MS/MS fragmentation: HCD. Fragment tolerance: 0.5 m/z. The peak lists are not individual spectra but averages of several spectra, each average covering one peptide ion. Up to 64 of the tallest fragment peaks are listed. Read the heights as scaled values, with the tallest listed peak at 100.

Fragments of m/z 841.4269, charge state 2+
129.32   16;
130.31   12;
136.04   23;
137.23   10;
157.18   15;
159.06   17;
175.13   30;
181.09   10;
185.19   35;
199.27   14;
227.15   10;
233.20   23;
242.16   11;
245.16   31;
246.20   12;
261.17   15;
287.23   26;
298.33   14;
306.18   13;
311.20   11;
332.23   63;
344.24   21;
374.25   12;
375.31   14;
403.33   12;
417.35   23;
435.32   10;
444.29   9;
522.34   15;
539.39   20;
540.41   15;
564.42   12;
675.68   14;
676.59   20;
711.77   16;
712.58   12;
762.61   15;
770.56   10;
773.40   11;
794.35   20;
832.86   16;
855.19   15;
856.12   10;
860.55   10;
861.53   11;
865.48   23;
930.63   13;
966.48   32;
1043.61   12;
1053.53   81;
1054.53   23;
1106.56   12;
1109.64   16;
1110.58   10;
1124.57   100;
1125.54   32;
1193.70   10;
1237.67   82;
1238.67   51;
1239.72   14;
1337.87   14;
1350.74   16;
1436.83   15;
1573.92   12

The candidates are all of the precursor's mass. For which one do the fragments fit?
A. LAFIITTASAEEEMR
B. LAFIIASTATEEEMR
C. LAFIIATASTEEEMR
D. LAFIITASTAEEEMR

LAFIIASTATEEEMR, choice B. b and y ion matches: 10 for A, 14 for B, 12 for C and 11 for D.

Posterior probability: 99%
Fragment annotation:
a2 or y1-H2O 157.18
y1 175.13
b2 185.19
y2 306.18
b3 332.23
a4 417.35
y3 435.32
y4 564.42
y6 794.35
a9 860.55
y7 865.48
y8 966.48
y9 1053.53
y9 13C 1054.53
y10-H2O 1106.56
y10 1124.57
y10 13C 1125.54
y11 1237.67
y11 13C 1238.67
y12 1350.74